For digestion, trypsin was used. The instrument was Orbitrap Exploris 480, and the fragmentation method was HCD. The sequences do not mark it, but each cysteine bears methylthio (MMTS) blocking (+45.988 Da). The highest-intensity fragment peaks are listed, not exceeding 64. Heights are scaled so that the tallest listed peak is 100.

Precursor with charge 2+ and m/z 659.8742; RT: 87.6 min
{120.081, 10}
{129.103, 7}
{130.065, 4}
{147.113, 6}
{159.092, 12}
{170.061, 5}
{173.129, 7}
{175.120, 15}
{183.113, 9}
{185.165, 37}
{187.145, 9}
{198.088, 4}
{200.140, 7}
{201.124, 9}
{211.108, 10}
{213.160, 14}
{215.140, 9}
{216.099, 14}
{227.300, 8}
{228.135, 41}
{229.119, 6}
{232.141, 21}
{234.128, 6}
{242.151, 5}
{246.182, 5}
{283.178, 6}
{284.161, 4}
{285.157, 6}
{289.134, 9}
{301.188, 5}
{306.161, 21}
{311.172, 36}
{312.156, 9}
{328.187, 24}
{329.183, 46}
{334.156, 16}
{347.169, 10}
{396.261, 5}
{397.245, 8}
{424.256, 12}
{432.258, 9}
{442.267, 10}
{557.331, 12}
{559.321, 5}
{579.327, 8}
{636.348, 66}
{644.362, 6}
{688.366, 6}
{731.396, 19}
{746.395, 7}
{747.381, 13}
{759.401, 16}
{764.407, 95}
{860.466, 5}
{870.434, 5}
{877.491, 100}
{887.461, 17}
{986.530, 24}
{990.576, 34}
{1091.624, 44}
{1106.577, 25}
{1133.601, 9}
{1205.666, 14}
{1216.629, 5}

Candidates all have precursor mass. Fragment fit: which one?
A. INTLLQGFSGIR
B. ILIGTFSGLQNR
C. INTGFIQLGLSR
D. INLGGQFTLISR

A: INTLLQGFSGIR. The b and y ion matches total 12 for A, 2 for B, 7 for C and 4 for D.

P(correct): 90%
Labelled peaks:
ion	m/z
imm F	120.081
y(1)	175.120
TL-CO internal	187.145
NT-H2O internal	198.088
a(2)	200.140
b(2)-NH3	211.108
TL internal	215.140
NT internal	216.099
b(2)	228.135
LQ internal	242.151
a(3)	301.188
b(3)-H2O	311.172
b(3)-NH3	312.156
b(3)	329.183
b(4)-H2O	424.256
y(4)	432.258
b(4)	442.267
y(5)	579.327
y(6)	636.348
y(7)-H2O	746.395
y(7)-NH3	747.381
y(7)	764.407
y(8)-NH3	860.466
y(8)	877.491
y(9)	990.576
y(10)	1091.624
y(11)	1205.666